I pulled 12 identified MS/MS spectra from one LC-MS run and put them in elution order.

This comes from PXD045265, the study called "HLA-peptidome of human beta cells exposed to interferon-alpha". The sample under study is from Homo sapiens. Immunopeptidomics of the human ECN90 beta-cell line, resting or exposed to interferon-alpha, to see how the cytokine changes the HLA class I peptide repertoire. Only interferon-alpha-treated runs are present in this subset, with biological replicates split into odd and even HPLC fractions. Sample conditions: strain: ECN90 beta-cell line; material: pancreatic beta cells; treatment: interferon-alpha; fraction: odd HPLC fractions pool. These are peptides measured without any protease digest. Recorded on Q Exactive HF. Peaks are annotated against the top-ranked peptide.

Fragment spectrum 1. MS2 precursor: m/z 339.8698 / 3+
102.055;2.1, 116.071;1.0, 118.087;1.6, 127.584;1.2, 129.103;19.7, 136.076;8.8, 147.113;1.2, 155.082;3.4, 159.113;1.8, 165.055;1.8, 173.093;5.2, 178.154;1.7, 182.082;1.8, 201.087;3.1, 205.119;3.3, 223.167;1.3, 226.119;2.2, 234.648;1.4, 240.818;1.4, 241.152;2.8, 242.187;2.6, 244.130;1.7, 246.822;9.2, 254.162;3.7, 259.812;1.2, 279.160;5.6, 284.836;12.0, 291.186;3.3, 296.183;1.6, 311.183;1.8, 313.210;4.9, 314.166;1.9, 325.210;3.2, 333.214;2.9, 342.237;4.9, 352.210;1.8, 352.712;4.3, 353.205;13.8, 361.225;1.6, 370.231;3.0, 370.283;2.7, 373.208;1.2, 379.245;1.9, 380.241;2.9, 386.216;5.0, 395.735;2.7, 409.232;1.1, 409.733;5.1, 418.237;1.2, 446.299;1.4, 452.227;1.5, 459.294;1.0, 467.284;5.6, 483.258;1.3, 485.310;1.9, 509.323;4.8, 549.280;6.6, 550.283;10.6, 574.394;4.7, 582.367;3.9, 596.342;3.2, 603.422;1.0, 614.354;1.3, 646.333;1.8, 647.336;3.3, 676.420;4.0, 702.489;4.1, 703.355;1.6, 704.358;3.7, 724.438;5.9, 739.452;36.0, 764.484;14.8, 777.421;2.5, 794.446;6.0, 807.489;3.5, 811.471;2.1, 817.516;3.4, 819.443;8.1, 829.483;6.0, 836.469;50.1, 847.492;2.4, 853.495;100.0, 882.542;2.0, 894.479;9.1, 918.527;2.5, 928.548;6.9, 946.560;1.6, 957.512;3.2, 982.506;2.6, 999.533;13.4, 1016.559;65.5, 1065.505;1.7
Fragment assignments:
  928.548 y8-18
  173.093 a2
  574.394 y5
  702.489 y6
  817.516 y7
  205.119 y2
  201.087 b2
  333.214 y3
  102.055 imm(E)
  946.560 y8
  118.087 y1
  446.299 y4
Matches: {"AEDKKLKSV": "90%"}
Chemical formula: C44H80N12O15
Calculated mass: 1016.5866 Da
Bond coverage: 8 of 8
Protein's organism: Homo sapiens
Measured neutral mass: 1016.588 Da
Likely interfering peptide: RRGPPRNY/3 at m/z 339.19, with y1 182.082, b2 313.210, b3 370.231, y3 452.227, b4 467.284, y4 549.280, y5 646.333, y6 703.355

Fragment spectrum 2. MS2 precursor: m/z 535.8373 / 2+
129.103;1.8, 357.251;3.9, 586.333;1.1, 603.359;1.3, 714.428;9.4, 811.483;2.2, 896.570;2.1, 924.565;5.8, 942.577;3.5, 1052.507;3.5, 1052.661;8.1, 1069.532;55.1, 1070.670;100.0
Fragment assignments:
  1070.670 precursor
  714.428 b7
  924.565 b9
  357.251 y3
  811.483 b8
  896.570 a9
  129.103 y1-18
  586.333 b6
Matches: {"RTVTGAKPLK": "90%"}
Chemical formula: C47H87N15O13
Calculated mass: 1069.6608 Da
Bond coverage: 4 of 9
Protein's organism: Homo sapiens
Measured neutral mass: 1069.660 Da

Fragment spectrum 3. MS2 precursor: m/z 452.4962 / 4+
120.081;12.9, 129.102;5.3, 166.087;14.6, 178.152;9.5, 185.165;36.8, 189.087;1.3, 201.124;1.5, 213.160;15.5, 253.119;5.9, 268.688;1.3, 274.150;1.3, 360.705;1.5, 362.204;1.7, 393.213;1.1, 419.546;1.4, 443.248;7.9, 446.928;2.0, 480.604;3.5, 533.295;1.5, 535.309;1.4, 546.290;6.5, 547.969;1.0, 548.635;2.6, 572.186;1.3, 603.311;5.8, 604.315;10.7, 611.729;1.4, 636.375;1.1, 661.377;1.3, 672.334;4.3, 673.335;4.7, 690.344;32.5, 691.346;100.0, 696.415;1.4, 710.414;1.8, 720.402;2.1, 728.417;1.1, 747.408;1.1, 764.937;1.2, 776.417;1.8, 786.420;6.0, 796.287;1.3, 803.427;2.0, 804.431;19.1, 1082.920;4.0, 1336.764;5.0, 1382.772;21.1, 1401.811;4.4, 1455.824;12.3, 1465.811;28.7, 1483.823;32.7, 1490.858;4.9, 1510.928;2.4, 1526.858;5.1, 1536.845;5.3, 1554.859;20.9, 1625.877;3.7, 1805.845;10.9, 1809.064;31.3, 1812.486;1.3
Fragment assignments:
  1483.823 b13
  1465.811 b13-18
  1382.772 b12
  1554.859 b14
  166.087 y1
  120.081 imm(F)
  1455.824 a13
  253.119 y2
  1536.845 b14-18
  1526.858 a14
  1490.858 b14-64
  547.969 b15^3+
Matches: {"KRM[+15.9949]PVKEVRGGQTASF": "90%"}
Chemical formula: C77H131N25O23S
Calculated mass: 1805.9570 Da
Bond coverage: 4 of 15
Protein's organism: Homo sapiens
Measured neutral mass: 1805.956 Da

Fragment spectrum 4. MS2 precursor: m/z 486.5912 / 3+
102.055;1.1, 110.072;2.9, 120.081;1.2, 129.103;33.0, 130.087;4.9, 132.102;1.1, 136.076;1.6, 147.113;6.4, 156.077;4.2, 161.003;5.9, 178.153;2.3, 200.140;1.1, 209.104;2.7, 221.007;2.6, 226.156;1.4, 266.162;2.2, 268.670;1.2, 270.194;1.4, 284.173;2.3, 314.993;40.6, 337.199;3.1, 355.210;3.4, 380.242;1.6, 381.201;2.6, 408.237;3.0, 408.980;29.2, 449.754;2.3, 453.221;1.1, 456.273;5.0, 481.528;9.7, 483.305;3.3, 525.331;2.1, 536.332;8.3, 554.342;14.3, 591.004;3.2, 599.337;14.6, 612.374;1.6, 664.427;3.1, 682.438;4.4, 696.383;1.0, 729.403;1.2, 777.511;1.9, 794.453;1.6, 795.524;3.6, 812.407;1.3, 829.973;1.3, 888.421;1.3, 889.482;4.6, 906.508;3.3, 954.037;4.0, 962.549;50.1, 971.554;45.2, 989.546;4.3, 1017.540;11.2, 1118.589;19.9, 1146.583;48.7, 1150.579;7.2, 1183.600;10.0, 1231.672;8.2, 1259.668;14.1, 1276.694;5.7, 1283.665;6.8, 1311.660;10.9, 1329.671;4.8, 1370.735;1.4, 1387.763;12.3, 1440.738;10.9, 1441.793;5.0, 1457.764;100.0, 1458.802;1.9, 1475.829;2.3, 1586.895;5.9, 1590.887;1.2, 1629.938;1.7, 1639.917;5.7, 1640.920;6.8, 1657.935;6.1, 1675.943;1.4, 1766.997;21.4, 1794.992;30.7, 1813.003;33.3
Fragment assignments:
  1457.764 precursor
  129.103 y1-18
  1311.660 b11
  1183.600 b10
  1283.665 y11-18
  147.113 y1
  456.273 b3
  130.087 y1-17
  381.201 y6^2+
  270.194 b2
  888.421 y8-17
  812.407 b7
Matches: {"RLWPSGDRSQQK": "90%"}
Chemical formula: C62H100N22O19
Calculated mass: 1456.7535 Da
Bond coverage: 6 of 11
Protein's organism: Homo sapiens
Measured neutral mass: 1456.752 Da

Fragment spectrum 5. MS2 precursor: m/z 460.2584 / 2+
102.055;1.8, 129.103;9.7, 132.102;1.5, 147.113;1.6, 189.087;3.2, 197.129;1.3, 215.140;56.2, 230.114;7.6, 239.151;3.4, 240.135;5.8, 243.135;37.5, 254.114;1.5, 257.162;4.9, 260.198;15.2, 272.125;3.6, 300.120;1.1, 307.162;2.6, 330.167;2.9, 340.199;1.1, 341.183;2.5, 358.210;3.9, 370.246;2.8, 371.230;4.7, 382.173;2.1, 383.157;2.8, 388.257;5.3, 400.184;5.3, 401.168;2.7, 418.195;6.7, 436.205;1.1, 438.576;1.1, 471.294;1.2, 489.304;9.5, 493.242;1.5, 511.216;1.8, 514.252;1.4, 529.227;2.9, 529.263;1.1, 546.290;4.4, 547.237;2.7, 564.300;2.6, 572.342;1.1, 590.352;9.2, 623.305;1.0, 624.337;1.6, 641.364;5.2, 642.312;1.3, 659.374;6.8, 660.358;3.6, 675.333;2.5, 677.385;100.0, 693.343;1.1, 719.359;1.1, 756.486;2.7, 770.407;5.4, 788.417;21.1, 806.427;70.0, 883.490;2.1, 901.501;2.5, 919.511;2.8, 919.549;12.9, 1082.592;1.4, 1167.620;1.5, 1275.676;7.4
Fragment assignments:
  677.385 y6
  806.427 y7
  215.140 a2
  243.135 b2
  788.417 b7
  260.198 y2
  489.304 y4
  590.352 y5
  230.114 TQ internal
  659.374 y6-18
  418.195 STTQ internal
  770.407 b7-18
  388.257 y3
  257.162 QK internal
  371.230 y3-17
  358.210 TQK internal
  660.358 y6-17
  189.087 ST internal
  330.167 b3
  919.511 precursor
  370.246 y3-18
  102.055 imm(E)
  132.102 y1
  514.252 b5-18
  642.312 b6-18
  471.294 y4-18
  340.199 TQK-18 internal
  572.342 y5-18
Matches: {"IESTTQKI": "99%"}
Chemical formula: C39H70N10O15
Calculated mass: 918.5022 Da
Bond coverage: 7 of 7
Protein's organism: Homo sapiens
Measured neutral mass: 918.502 Da

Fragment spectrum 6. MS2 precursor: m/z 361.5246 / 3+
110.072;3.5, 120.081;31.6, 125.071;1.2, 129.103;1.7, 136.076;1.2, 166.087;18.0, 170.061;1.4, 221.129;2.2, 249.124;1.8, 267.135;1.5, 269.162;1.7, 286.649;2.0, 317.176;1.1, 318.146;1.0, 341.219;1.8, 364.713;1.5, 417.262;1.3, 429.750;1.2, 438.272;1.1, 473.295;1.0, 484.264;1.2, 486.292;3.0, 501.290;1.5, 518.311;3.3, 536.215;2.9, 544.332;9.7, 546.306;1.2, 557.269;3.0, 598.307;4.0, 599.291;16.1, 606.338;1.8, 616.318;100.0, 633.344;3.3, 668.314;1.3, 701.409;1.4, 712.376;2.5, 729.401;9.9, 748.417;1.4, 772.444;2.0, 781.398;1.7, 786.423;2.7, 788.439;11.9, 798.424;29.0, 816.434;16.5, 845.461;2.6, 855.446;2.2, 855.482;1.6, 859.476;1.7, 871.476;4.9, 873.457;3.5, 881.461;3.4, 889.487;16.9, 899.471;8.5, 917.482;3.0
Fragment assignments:
  616.318 b5
  120.081 imm(F)
  798.424 b7-18
  166.087 y1
  889.487 a8
  816.434 b7
  599.291 b5-17
  788.439 a7
  729.401 b6
  899.471 b8-18
  598.307 b5-18
  917.482 b8
  712.376 b6-17
  249.124 y2-18
  501.290 b4
  267.135 y2
  701.409 a6
  484.264 b4-17
  473.295 a4
Matches: {"RRSTDISTF": "99%"}
Chemical formula: C45H75N15O16
Calculated mass: 1081.5516 Da
Bond coverage: 5 of 8
Protein's organism: Homo sapiens
Measured neutral mass: 1081.552 Da

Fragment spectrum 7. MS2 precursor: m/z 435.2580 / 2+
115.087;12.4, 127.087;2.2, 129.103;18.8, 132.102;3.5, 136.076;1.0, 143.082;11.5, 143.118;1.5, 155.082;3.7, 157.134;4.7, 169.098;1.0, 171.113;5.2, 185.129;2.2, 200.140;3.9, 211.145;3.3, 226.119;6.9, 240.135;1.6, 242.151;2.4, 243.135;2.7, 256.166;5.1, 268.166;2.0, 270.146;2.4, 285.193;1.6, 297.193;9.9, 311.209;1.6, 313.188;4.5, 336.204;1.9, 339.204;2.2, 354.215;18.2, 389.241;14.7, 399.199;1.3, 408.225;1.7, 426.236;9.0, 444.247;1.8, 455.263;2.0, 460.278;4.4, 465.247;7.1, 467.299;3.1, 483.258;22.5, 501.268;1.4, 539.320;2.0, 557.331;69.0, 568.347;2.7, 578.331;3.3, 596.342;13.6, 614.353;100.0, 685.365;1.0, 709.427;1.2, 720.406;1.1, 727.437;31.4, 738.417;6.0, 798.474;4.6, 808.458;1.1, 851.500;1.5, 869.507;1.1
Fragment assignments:
  614.353 y6
  557.331 y5
  727.437 y7
  354.215 GPAK internal
  389.241 y3
  596.342 y6-18
  115.087 a2
  143.082 b2
  297.193 PAK internal
  426.236 PAKE internal
  226.119 GPA internal
  738.417 b8
  171.113 IG internal
  256.166 b3
  157.134 AI-28 internal
  798.474 y8
  313.188 b4
  460.278 y4
  200.140 AK internal
  155.082 GP internal
  132.102 y1
  243.135 y2-18
  242.151 AIG internal
  339.204 AIGP internal
  127.087 GP-28 internal
  185.129 AI internal
  539.320 y5-18
  268.166 IGP internal
  285.193 a4
  143.118 IG-28 internal
  709.427 y7-18
  720.406 b8-18
  869.507 precursor
  169.098 PA internal
Matches: {"AAIGPAKEL": "99%"}
Chemical formula: C39H68N10O12
Calculated mass: 868.5018 Da
Bond coverage: 7 of 8
Protein's organism: Homo sapiens
Measured neutral mass: 868.501 Da

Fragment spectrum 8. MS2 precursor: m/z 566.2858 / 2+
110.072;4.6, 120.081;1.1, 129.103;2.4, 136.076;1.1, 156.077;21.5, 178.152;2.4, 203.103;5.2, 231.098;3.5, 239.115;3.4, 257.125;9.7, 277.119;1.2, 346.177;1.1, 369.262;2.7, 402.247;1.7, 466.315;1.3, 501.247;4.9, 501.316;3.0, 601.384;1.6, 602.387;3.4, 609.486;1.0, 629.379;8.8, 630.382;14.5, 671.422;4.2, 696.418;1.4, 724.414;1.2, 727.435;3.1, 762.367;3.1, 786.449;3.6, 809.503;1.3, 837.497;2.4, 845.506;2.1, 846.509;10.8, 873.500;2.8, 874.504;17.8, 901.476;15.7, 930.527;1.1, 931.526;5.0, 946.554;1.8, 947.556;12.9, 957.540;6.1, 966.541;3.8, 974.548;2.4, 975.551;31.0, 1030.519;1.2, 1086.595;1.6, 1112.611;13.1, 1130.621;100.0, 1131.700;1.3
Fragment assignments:
  901.476 y8
  203.103 a2
  671.422 y6
  786.449 y7
  231.098 b2
  501.316 y4
  402.247 y3
  1030.519 y9
Matches: {"TEDDGLVRNI": "90%"}
Chemical formula: C46H78N14O19
Calculated mass: 1130.5568 Da
Bond coverage: 6 of 9
Protein's organism: Homo sapiens
Measured neutral mass: 1130.557 Da
Likely interfering peptide: RVLPYPFTH/2 at m/z 565.31, with y1 156.077, y2 257.125, b3 369.262, b4 466.315, y4 501.247, b5 629.379, b7 873.500, b8 974.548

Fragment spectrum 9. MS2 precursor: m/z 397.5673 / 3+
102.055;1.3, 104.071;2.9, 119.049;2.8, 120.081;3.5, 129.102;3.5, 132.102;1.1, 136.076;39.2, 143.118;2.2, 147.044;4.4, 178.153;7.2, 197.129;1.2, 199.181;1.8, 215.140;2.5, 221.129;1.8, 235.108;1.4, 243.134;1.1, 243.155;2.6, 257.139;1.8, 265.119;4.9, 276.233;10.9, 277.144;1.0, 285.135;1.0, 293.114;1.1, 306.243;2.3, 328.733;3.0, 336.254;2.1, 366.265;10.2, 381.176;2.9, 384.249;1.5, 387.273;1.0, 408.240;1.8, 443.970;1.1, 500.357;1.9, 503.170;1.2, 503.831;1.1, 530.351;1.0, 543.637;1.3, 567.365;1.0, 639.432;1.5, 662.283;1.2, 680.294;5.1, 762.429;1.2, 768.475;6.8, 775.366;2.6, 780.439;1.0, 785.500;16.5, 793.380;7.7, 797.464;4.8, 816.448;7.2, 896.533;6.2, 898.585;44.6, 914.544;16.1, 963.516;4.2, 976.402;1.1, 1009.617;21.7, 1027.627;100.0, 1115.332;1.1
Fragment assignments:
  1027.627 y8
  898.585 y7
  136.076 imm(Y)
  1009.617 y8-18
  785.500 y6
  768.475 y6-17
  265.119 a2
  328.733 y5^2+
  215.140 EI-28 internal
  500.357 y4
  639.432 y5-17
  384.249 y6-18^2+
  102.055 imm(E)
  293.114 b2
  243.134 EI internal
  132.102 y1
  387.273 y3
Matches: {"YEIERLRVL": "99%"}
Chemical formula: C54H91N15O15
Calculated mass: 1189.6819 Da
Bond coverage: 7 of 8
Protein's organism: Homo sapiens
Measured neutral mass: 1189.680 Da

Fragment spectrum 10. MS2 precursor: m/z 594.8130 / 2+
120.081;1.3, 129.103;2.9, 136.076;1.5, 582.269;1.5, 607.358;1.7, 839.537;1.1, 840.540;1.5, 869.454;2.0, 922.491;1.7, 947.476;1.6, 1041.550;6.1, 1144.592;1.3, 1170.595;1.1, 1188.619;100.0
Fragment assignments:
  1188.619 precursor
  869.454 y7
  607.358 y5
  922.491 b7
  136.076 imm(Y)
  582.269 b4
  120.081 imm(F)
Matches: {"YRFDAIRTF": "90%"}
Chemical formula: C56H81N15O14
Calculated mass: 1187.6087 Da
Bond coverage: 3 of 8
Protein's organism: Homo sapiens
Measured neutral mass: 1187.611 Da

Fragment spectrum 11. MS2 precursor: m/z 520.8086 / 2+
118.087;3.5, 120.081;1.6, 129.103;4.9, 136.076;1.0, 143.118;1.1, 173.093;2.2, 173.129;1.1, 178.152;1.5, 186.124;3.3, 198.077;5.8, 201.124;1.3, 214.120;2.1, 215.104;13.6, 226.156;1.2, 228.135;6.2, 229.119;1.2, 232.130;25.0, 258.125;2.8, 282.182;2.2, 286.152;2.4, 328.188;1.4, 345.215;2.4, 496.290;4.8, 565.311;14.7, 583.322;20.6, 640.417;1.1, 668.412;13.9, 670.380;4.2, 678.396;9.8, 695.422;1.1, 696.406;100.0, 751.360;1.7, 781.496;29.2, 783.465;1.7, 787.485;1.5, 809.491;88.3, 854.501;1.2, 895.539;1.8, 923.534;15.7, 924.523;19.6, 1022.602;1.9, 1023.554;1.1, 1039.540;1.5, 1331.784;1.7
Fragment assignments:
  696.406 b6
  809.491 b7
  781.496 a7
  232.130 y2
  583.322 b5
  923.534 b8
  565.311 b5-18
  668.412 a6
  215.104 y2-17
  678.396 b6-18
  228.135 IN internal
  496.290 b4
  118.087 y1
  345.215 y3
  286.152 b2
  214.120 y2-18
  895.539 a8
  328.188 y3-17
  201.124 LS internal
  173.129 LS-28 internal
Matches: {"REPLSLINV": "99%"}
Chemical formula: C46H81N13O14
Calculated mass: 1039.6026 Da
Bond coverage: 6 of 8
Protein's organism: Homo sapiens
Measured neutral mass: 1039.603 Da

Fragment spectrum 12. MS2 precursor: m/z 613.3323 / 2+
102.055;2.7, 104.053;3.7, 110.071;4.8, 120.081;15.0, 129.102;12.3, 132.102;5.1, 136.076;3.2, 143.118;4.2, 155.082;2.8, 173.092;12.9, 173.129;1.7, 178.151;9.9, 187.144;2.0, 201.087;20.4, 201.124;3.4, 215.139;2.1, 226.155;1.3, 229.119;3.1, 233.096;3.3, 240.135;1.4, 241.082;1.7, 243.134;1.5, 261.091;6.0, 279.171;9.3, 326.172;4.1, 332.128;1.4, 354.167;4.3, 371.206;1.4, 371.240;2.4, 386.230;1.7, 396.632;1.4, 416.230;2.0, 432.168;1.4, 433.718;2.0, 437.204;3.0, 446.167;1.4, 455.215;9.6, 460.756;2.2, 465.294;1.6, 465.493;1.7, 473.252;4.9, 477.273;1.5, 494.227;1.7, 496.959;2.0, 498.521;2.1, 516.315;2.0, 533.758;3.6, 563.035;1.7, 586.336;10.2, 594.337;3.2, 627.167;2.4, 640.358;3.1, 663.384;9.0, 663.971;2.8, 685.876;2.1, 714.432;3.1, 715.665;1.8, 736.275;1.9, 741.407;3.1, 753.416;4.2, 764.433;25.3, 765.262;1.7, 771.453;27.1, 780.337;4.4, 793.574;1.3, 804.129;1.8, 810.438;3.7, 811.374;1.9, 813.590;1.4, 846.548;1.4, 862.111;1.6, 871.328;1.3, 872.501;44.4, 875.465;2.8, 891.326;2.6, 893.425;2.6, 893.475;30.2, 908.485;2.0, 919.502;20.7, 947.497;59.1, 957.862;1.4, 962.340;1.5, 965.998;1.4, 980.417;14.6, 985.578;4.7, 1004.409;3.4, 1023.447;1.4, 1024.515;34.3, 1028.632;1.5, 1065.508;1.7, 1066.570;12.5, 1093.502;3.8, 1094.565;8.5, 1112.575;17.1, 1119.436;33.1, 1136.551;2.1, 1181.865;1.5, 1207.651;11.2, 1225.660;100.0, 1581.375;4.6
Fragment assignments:
  1225.660 precursor
  947.497 b9
  872.501 y8
  771.453 y7
  919.502 a9
  120.081 imm(F)
  1066.570 a10
  586.336 y5
  455.215 b4
  279.171 y2
  1094.565 b10
  132.102 y1
  473.252 y4
  110.071 imm(H)
  985.578 y9
  354.167 b3
  753.416 b7
  326.172 a3
  810.438 b8
  714.432 y6
  437.204 b4-18
  102.055 imm(E)
  416.230 y3
  386.230 y7^2+
  494.227 b5-18
  241.082 b2
Matches: {"[-17.0265]-QEITGKLGHFL": "99%"}
Chemical formula: C57H88N14O16
Calculated mass: 1224.6503 Da
Bond coverage: 9 of 10
Protein's organism: Homo sapiens
Measured neutral mass: 1224.650 Da
Likely interfering peptide: AEMETFRDIL/2 at m/z 612.80, with b2 201.087, b3 332.128, y4 516.315, y5 663.384, y6 764.433, y7 893.475, b8 980.417, y8 1024.515, b9 1093.502